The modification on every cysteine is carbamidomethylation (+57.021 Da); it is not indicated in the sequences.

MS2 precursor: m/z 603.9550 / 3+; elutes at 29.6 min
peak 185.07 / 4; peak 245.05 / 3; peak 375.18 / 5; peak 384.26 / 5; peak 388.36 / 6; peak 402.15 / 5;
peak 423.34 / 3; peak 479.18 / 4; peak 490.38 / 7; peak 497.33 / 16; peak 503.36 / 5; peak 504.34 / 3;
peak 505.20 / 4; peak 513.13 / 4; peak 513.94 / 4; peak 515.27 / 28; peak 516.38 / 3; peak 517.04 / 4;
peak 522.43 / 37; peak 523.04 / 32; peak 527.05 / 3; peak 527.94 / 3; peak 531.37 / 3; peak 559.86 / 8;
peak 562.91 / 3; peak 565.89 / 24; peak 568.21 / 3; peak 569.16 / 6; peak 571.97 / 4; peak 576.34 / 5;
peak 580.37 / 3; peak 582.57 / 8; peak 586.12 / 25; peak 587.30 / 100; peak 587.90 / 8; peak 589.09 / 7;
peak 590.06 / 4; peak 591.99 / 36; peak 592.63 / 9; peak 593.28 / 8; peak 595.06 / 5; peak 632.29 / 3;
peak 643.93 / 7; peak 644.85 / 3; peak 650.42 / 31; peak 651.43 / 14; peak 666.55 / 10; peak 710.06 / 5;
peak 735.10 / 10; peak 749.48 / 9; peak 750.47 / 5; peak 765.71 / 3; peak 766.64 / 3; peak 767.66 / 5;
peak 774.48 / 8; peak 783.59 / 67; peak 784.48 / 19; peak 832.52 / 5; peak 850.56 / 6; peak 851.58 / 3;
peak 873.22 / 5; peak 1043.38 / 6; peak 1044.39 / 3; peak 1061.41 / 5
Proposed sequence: no peptide assigned
Measured neutral mass: 1808.843 Da

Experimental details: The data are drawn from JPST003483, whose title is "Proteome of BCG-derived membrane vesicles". The sample was taken from Mycobacterium tuberculosis variant bovis BCG. Sample conditions: strain: BCG; material: membrane vesicles; extract: SDS-PAGE in-gel tryptic digest. The proteins were cleaved with trypsin. Spectra from LTQ Orbitrap Velos Pro. Low-resolution MS/MS; allow 0.5 m/z on fragment masses.